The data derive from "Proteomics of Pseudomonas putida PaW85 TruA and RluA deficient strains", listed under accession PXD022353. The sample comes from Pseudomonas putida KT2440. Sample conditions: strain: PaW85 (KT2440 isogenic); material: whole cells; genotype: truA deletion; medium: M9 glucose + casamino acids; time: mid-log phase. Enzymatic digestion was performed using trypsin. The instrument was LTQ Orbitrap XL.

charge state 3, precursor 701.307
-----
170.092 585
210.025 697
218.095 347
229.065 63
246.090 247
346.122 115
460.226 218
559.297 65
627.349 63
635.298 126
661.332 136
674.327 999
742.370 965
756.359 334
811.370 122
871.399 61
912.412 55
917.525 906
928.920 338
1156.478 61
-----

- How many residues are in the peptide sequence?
  The peptide is 18 residues long.

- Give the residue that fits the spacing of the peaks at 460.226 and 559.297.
  Gap: 99.071 | Match: valine (V) | Residue mass: 99.068

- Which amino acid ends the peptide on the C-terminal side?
  Arginine, i.e. R.

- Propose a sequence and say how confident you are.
  NMDTEIELDETHDVGNNR [99%]

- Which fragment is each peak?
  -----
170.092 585 unassigned
210.025 697 unassigned
218.095 347 a2
229.065 63 b2-NH3
246.090 247 b2
346.122 115 int. DTE
460.226 218 y4
559.297 65 y5
627.349 63 unassigned
635.298 126 y11++
661.332 136 unassigned
674.327 999 y6
742.370 965 unassigned
756.359 334 y13++
811.370 122 y7
871.399 61 y15++
912.412 55 y8
917.525 906 unassigned
928.920 338 y16++
1156.478 61 y10
-----

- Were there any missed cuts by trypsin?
  No.

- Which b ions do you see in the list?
  b2.